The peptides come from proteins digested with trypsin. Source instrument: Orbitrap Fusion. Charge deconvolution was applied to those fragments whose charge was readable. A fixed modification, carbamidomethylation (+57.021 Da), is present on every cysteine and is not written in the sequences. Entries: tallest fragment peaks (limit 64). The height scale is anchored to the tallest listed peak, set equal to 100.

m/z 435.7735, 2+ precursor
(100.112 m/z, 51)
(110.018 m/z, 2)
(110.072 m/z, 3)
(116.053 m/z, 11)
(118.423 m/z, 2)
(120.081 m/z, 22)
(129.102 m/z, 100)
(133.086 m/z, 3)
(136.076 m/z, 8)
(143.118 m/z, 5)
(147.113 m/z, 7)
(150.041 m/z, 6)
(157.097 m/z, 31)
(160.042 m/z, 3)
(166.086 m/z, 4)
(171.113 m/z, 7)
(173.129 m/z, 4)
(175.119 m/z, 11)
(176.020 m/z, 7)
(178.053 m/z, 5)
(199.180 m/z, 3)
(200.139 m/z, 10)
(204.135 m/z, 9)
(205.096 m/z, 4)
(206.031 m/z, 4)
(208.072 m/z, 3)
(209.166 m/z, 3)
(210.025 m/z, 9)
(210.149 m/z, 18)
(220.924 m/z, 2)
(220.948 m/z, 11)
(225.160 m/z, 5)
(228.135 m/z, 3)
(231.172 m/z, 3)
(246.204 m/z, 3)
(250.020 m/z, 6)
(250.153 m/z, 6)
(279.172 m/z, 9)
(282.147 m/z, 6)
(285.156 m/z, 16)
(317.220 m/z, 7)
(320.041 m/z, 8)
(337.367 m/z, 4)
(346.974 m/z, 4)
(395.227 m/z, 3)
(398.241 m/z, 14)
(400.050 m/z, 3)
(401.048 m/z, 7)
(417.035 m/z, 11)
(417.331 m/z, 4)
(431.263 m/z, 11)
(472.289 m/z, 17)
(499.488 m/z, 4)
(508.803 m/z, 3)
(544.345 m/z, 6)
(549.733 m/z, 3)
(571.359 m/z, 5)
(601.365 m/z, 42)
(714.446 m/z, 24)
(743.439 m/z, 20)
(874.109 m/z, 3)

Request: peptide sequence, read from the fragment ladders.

For precursor m/z 435.7735 and charge 2+: neutral mass 869.532 Da.

y ladder, read from the C-terminal end, beginning with water plus a proton (19.018):
y1 147.113: +128.095 = K
y2 204.135: +57.022 = G
y3 317.220: +113.085 = L/I
y4 431.263: +114.043 = N
y5 544.345: +113.082 = L/I
y6 601.365: +57.020 = G
y7 714.446: +113.081 = L/I
Mass difference, last y ion to MH+: 156.09 = possibly R, or G + V

The steps fix [156.09 Da]LGLNLGK, where a mass stands for residues that they leave open. Mass does not tell L from I, so L stands for either.

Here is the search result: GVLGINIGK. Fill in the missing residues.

Gap 156.09 -> GV (156.090)
The whole peptide comes to 869.533 Da, against 869.532 measured.

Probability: 99%
Marked peaks: a2 = 129.102, y1 = 147.113, b2 = 157.097, y2 = 204.135, internal GIN = 285.156, y3 = 317.220, internal LGIN = 398.241, y4 = 431.263, y5 = 544.345, y6 = 601.365, y7 = 714.446